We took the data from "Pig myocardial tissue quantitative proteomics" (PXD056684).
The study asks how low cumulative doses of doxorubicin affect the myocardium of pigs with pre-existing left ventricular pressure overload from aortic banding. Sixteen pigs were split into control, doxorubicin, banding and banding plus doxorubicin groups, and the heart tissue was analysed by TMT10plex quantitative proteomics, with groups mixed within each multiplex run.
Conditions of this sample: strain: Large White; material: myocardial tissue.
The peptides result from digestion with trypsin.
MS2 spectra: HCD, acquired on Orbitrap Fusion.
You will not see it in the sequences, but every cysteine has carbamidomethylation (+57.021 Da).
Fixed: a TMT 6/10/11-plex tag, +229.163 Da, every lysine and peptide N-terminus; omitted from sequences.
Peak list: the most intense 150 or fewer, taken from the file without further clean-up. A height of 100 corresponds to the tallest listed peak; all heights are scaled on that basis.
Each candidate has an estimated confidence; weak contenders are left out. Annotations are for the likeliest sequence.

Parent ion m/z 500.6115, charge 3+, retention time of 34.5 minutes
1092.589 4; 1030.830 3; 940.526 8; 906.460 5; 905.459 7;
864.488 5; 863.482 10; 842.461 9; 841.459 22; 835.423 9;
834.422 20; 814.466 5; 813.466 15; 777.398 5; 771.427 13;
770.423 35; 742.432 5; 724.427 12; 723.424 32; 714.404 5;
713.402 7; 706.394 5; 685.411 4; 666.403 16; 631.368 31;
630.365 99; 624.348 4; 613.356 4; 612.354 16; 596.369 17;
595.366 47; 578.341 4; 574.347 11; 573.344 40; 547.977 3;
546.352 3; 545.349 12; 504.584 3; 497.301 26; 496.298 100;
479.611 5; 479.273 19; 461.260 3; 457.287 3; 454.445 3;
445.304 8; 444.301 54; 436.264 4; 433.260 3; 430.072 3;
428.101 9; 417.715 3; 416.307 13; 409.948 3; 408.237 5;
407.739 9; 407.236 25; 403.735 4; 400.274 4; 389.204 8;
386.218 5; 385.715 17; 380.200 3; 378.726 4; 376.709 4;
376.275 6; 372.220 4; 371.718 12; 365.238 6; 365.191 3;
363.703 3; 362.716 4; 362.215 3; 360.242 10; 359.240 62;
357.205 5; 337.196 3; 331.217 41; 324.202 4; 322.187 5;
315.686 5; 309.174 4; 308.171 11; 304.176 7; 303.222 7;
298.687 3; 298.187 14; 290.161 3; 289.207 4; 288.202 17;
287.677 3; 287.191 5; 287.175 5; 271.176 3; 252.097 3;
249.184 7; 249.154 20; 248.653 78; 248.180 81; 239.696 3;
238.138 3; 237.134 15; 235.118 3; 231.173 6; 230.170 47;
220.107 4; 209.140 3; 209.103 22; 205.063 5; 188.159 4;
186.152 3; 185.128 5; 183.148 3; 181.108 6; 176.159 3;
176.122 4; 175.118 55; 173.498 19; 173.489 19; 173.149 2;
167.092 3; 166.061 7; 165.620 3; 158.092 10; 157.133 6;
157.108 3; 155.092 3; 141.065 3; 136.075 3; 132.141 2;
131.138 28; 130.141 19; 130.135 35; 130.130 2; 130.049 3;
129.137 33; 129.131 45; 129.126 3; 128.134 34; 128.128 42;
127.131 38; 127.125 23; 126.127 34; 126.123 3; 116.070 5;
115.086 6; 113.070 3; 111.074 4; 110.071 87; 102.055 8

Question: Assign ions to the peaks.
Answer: 175.118 y1 +R, 288.202 y2 +L, 359.240 y3 +A, 496.298 y4 +H, 248.653 y4^2, 595.366 y5 +V, 298.187 y5^2, 666.403 y6 +A, 723.424 y7 +G, 362.215 y7^2, 331.217 b1 +T, 444.301 b2 +L, 573.344 b3 +E, 630.365 b4 +G, 777.398 b5 +M[Oxidation], 834.422 b6 +G, 905.459 b7 +A, 157.108 y1-18, 158.092 y1-17, 271.176 y2-17, 479.273 y4-17, 578.341 y5-17, 706.394 y7-17, 863.482 y9-64, 612.354 b4-18, 713.402 b5-64, 770.423 b6-64, 841.459 b7-64, 940.526 b8-64, 303.222 a1, 416.307 a2, 545.349 a3, 157.133 internal AL-28, 181.108 internal HA-28, 185.128 internal AL, 205.063 internal GM[Oxidation], 209.103 internal HA, 209.140 internal VH-28, 237.134 internal VH, 308.171 internal AVH, 322.187 internal HAL, 365.191 internal GAVH, 102.055 immonium E, 110.071 immonium H, 230.170 cleaved tag, 126.123 reporter, 126.127 reporter, 127.125 reporter, 127.131 reporter, 128.128 reporter, 128.134 reporter, 129.126 reporter, 129.131 reporter, 129.137 reporter, 130.130 reporter, 130.135 reporter, 130.141 reporter, 131.138 reporter, 111.074 immonium H isotope, 132.141 reporter isotope, 176.122 y1 isotope, 231.173 cleaved tag isotope, 238.138 internal VH isotope, 249.154 y4^2 isotope, 289.207 y2 isotope, 298.687 y5^2 isotope, 309.174 internal AVH isotope, 360.242 y3 isotope, 445.304 b2 isotope, 497.301 y4 isotope, 546.352 a3 isotope, 574.347 b3 isotope, 596.369 y5 isotope, 613.356 b4-18 isotope, 631.368 b4 isotope, 714.404 b5-64 isotope, 724.427 y7 isotope, 771.427 b6-64 isotope, 835.423 b6 isotope, 842.461 b7-64 isotope, 864.488 y9-64 isotope, 906.460 b7 isotope

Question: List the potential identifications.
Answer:
  TLEGM[Oxidation]GAVHALR, probability 99%

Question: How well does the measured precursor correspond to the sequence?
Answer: The error is -0.1 ppm relative to the theoretical m/z of 500.6116.